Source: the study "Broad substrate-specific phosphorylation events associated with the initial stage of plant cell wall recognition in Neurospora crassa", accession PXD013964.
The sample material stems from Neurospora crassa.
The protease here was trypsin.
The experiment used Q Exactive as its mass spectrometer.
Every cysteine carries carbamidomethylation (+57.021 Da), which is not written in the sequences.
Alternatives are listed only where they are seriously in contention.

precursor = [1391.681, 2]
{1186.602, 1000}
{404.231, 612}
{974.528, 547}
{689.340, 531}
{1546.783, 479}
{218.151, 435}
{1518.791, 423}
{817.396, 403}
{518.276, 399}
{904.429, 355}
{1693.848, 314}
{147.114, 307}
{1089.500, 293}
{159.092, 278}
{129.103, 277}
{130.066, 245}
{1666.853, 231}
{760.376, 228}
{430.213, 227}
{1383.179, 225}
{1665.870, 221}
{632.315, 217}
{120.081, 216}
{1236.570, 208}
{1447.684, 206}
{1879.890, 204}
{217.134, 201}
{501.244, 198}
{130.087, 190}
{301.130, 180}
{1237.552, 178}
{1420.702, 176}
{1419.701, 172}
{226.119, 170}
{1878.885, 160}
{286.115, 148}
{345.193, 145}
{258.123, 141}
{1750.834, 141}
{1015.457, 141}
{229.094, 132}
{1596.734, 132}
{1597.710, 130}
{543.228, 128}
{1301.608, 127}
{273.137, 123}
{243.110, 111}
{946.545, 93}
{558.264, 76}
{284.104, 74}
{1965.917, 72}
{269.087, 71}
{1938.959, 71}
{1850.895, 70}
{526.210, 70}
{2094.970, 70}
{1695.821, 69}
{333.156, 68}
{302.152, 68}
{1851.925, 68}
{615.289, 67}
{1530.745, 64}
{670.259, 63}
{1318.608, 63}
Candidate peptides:
- AGPFGQLFRPDNFVFGQSGAGNNWAK: 0.99
Chemical formula: C128H180N36O35
Calculated monoisotopic mass: 2781.3412 Da
Cleavages seen: 17 of 25
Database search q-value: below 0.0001
From protein: Tubulin beta chain (tub-2, P05220)
Residues: 78-103
Protein's organism: Neurospora crassa
Neutral mass: 2781.347 Da
Order not fixed by the main ion series: A1-P3, F4-G5, L7-R9, P10-D11, N12-F13, G16-Q17
Fragment assignments: 120.081 -> immonium F, 129.103 -> y_1-H2O+, 130.087 -> y_1-NH3+, 147.114 -> y_1+, 159.092 -> immonium W, 218.151 -> y_2+, 226.119 -> b_3+, 229.094 -> internal NN, 243.110 -> internal AGN, 258.123 -> internal WA, 273.137 -> internal NW-CO, 286.115 -> internal GNN, 301.130 -> internal NW, 302.152 -> internal GPF, 333.156 -> internal FGQ, 404.231 -> y_3+, 430.213 -> b_5+, 501.244 -> y_4-NH3+, 518.276 -> y_4+, 558.264 -> b_6+, 615.289 -> y_5-NH3+, 632.315 -> y_5+, 689.340 -> y_6+, 760.376 -> y_7+, 817.396 -> y_8+, 904.429 -> y_9+, 974.528 -> b_9+, 1015.457 -> y_10-NH3+, 1089.500 -> y_11+, 1186.602 -> b_11+, 1236.570 -> y_12+, 1318.608 -> b_25++, 1383.179 -> precursor-NH3++, 1447.684 -> b_13+, 1518.791 -> a_14+, 1546.783 -> b_14+, 1596.734 -> y_15+, 1693.848 -> b_15+, 2094.970 -> y_19-NH3+